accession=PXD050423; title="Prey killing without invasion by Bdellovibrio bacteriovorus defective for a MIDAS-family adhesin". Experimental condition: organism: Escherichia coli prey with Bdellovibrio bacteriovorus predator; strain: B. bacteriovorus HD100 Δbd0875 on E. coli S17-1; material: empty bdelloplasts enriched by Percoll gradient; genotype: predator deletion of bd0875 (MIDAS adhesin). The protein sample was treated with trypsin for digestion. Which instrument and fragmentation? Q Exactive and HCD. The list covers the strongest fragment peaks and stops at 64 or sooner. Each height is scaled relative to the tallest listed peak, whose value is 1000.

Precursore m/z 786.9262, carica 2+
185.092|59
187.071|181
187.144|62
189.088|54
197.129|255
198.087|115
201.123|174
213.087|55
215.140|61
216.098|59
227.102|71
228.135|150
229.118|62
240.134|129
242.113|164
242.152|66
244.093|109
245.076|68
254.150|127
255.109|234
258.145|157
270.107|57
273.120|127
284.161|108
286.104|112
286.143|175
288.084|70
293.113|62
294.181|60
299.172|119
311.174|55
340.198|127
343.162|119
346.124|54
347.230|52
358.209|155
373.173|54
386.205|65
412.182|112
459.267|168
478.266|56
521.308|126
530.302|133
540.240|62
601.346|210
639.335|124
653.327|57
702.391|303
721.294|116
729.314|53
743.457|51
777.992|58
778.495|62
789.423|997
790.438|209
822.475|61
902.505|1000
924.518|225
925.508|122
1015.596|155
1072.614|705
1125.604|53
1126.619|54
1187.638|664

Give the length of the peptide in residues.
Length: 17 residues.

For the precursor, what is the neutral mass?
Applying (m/z − 1.00728) × 2 yields 1571.838 Da.

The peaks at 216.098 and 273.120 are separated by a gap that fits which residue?
Observed difference: 57.022. Matching residue: glycine (G). Residue mass: 57.021.

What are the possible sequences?
GASGIDGLLSTAAGVQR
ID confidence: 85%

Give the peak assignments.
[(902.505, "y9"), (789.423, "y8"), (1072.614, "y11"), (1187.638, "y12"), (702.391, "y7"), (255.109, "b4-H2O"), (601.346, "y6"), (201.123, "int. LS"), (459.267, "y4"), (258.145, "int. SGI"), (358.209, "a5"), (1015.596, "y10"), (228.135, "int. VQ"), (530.302, "y5"), (240.134, "int. SGI-H2O"), (273.120, "b4"), (299.172, "int. AAGV"), (343.162, "int. GIDG"), (198.087, "b3-H2O"), (386.205, "b5"), (540.240, "b7-H2O"), (229.118, "int. ID"), (216.098, "b3"), (653.327, "b8-H2O"), (373.173, "int. SGID"), (189.088, "int. ST")]